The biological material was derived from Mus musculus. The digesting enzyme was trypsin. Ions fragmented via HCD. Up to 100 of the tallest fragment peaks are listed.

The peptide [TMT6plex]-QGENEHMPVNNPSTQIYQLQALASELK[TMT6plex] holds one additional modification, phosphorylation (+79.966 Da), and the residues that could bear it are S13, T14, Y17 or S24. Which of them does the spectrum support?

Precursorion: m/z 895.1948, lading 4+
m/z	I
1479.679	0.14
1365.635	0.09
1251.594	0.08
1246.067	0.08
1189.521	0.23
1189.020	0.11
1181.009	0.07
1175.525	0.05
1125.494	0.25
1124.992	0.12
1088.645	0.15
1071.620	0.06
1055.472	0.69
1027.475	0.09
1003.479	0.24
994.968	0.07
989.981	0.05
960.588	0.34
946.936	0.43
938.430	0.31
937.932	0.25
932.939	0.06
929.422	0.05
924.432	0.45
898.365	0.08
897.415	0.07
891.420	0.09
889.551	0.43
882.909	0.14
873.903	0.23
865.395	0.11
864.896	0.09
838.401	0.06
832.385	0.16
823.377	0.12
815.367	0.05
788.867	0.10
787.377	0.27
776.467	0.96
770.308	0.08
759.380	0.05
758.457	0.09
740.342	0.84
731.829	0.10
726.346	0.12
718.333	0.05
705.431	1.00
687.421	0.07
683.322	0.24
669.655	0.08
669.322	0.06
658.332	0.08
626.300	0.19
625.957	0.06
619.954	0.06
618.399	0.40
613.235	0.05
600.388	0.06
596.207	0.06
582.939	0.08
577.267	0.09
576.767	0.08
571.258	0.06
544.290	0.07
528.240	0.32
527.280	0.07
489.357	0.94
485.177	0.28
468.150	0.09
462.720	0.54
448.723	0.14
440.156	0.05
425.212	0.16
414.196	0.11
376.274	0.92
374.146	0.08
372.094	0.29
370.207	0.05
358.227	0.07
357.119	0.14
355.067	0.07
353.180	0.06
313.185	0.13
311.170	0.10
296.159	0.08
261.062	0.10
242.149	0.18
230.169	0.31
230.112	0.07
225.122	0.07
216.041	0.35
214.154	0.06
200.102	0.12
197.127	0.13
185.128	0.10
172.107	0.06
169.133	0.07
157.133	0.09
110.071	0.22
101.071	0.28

The modification is on Y17: [TMT6plex]-QGENEHMPVNNPSTQIY[Phospho]QLQALASELK[TMT6plex]. Take b14^2 at 882.909, b15^2 at 946.936 and b16^2 at 1003.479: this evidence fits Y17 and not T14. Checked against b13^2 at 832.385, b15^2 at 946.936 and b16^2 at 1003.479: Y17 fits, no fit for S13. The assignment to Y17 agrees with y4 at 705.431, y5 at 776.467 and y6 at 889.551, while the assignment to S24 does not.

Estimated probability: 98%
Peak assignments:
| m/z | ion |
|---|---|
| 376.274 | y1 |
| 489.357 | y2 |
| 618.399 | y3 |
| 705.431 | y4 |
| 776.467 | y5 |
| 889.551 | y6 |
| 960.588 | y7 |
| 1088.645 | y8 |
| 358.227 | b1 |
| 544.290 | b3 |
| 658.332 | b4 |
| 787.377 | b5 |
| 924.432 | b6 |
| 462.720 | b6^2 |
| 1055.472 | b7 |
| 528.240 | b7^2 |
| 576.767 | b8^2 |
| 1251.594 | b9 |
| 626.300 | b9^2 |
| 1365.635 | b10 |
| 683.322 | b10^2 |
| 1479.679 | b11 |
| 740.342 | b11^2 |
| 788.867 | b12^2 |
| 832.385 | b13^2 |
| 882.909 | b14^2 |
| 946.936 | b15^2 |
| 1003.479 | b16^2 |
| 1124.992 | b17^2 |
| 1189.020 | b18^2 |
| 600.388 | y3-H2O |
| 687.421 | y4-H2O |
| 758.457 | y5-H2O |
| 1071.620 | y8-NH3 |
| 731.829 | b11-NH3^2 |
| 823.377 | b13-H2O^2 |
| 873.903 | b14-H2O^2 |
| 937.932 | b15-H2O^2 |
| 938.430 | b15-NH3^2 |
| 994.968 | b16-NH3^2 |
| 759.380 | a5 |
| 1027.475 | a7 |
| 157.133 | int(AL-CO) |
| 169.133 | int(PV-CO) |
| 172.107 | int(QA-CO) |
| 185.128 | int(AL) |
| 197.127 | int(PV) |
| 200.102 | int(QA) |
| 214.154 | int(QI-CO) |
| 230.112 | int(TQ) |
| 242.149 | int(QI) |
| 311.170 | int(PVN) |
| 313.185 | int(LQA) |
| 357.119 | int(IY[Phospho]) |
| 370.207 | int(QLQ) |
| 372.094 | int(Y[Phospho]Q) |
| 414.196 | int(PSTQ) |
| 425.212 | int(PVNN) |
| 485.177 | int(QIY[Phospho]) |
| 527.280 | int(PSTQI) |
| 613.235 | int(QIY[Phospho]Q) |
| 770.308 | int(PSTQIY[Phospho]) |
| 101.071 | imm(Q) |
| 110.071 | imm(H) |
| 216.041 | imm(Y(ph)) |
| 230.169 | intact tag |
| 577.267 | b8^2 13C |
| 1125.494 | b17^2 13C |
| 1189.521 | b18^2 13C |